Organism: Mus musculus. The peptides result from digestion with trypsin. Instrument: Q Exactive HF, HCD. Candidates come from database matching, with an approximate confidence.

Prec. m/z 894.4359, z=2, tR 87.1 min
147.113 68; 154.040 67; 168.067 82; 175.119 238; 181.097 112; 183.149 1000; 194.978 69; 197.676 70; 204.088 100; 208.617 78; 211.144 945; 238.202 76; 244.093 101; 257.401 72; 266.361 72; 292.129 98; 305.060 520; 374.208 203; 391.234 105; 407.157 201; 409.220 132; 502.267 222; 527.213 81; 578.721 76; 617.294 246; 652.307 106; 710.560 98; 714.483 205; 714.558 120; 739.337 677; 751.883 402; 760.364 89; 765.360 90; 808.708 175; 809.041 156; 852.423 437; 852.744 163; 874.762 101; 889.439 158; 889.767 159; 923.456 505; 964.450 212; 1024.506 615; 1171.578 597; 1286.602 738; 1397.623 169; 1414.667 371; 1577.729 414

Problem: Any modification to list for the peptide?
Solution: No modifications to list.

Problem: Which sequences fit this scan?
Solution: PLYQDFTAISNEAYR (prob. 99%)

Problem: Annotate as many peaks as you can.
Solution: 183.149 a2, 211.144 b2, 1286.602 y11, 739.337 y6, 1024.506 y9, 1171.578 y10, 923.456 y8, 852.423 y7, 1577.729 y13, 1414.667 y12, 617.294 b5, 175.119 y1, 502.267 b4, 374.208 b3, 407.157 internal YQD, 1397.623 y12-NH3, 409.220 y3, 652.307 y5, 244.093 internal QD, 292.129 internal YQ

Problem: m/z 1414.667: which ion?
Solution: The peak at m/z 1414.667 comes from y12, that is, the last 12 residues (QDFTAISNEAYR), charge 1+.